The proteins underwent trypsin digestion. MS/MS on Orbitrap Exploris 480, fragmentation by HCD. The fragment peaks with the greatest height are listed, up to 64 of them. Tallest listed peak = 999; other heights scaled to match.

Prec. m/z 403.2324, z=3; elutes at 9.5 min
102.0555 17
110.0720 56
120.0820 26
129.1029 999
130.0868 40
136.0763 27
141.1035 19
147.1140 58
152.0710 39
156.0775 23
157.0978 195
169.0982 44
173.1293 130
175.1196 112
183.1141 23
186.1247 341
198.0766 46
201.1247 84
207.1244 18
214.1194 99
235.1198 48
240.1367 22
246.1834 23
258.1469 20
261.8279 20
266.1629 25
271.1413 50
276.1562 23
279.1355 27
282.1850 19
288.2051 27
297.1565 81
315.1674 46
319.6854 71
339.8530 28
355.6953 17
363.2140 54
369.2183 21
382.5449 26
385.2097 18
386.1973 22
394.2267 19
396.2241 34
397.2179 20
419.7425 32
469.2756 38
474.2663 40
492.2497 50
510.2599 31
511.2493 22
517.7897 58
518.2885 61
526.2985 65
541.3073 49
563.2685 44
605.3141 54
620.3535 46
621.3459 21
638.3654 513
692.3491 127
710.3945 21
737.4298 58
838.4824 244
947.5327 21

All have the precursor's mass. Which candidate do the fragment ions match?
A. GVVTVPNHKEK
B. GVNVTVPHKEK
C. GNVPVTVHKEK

B, GVNVTVPHKEK. b and y ions matched to peaks: 5 for A, 13 for B and 5 for C.

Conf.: secure
Annotation: 102.0555 -> imm E; 110.0720 -> imm H; 129.1029 -> a2+; 130.0868 -> y1-NH3+; 147.1140 -> y1+; 157.0978 -> b2+; 173.1293 -> VT-CO internal; 183.1141 -> VT-H2O internal; 186.1247 -> VN-CO internal; 201.1247 -> VT internal; 207.1244 -> PH-CO internal; 214.1194 -> VN internal; 235.1198 -> PH internal; 258.1469 -> y2-H2O+; 266.1629 -> HK internal; 271.1413 -> b3+; 276.1562 -> y2+; 297.1565 -> NVT-H2O internal; 315.1674 -> NVT internal; 319.6854 -> y5++; 363.2140 -> PHK internal; 369.2183 -> y6++; 419.7425 -> y7++; 469.2756 -> y8++; 517.7897 -> y9-NH3++; 518.2885 -> y9-NH3++ iso1; 526.2985 -> y9++; 541.3073 -> y4+; 620.3535 -> y5-H2O+; 621.3459 -> y5-NH3+; 638.3654 -> y5+; 737.4298 -> y6+; 838.4824 -> y7+